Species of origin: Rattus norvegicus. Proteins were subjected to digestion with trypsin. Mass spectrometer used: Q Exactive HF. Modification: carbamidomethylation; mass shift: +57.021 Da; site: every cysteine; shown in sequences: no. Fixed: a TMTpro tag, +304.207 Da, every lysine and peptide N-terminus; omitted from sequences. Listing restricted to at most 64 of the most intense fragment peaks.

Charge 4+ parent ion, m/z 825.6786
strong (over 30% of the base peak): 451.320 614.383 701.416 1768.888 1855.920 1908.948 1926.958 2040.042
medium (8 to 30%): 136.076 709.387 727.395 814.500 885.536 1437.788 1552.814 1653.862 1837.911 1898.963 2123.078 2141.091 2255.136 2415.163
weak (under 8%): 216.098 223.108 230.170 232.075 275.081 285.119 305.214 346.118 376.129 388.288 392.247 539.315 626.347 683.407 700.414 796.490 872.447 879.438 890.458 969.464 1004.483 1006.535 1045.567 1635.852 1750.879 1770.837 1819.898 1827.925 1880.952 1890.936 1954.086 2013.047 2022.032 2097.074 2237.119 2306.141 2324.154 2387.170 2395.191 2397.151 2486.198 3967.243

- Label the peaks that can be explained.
  y1 +K	451.32
y2 +Y	614.38
y3 +S	701.42
y4 +L	814.50
y5 +A	885.54
y6 +C	1045.57
b1 +S	392.25
b2 +F	539.32
b3 +S	626.35
b4 +T	727.40
b5 +Y	890.46
b7 +DK	1437.79
b8 +D	1552.81
b9 +T	1653.86
b10 +D	1768.89
b11 +S	1855.92
b12 +A	1926.96
b13 +I	2040.04
b14 +T	2141.09
b15 +N	2255.14
b16 +C	2415.16
b17 +A	2486.20
y3-H2O	683.41
y4-H2O	796.49
b4-H2O	709.39
b5-H2O	872.45
b9-H2O	1635.85
b10-H2O	1750.88
b11-H2O	1837.91
b12-H2O	1908.95
b13-H2O	2022.03
b14-H2O	2123.08
b15-H2O	2237.12
b16-H2O	2397.15
a11	1827.93
a12	1898.96
a16	2387.17
internal-TN	216.10
internal-CA	232.08
internal-NC	275.08
internal-NCA	346.12
internal-TNC	376.13
imm(Y)	136.08
tag ion	305.21

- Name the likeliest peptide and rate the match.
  {"SFSTYDKDTDSAITNCALSYK": 0.99}

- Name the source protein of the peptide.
  Tenascin (Tnc, A0A8I6ARC1), residues 2122 to 2142; number of other genes with the same peptide: 1.

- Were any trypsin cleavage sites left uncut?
  1 (after K7).

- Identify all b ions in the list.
  b1, b2, b3, b4, b5, b7, b8, b9, b10, b11, b12, b13, b14, b15, b16 and b17.

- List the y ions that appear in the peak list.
  y1, y2, y3, y4, y5 and y6.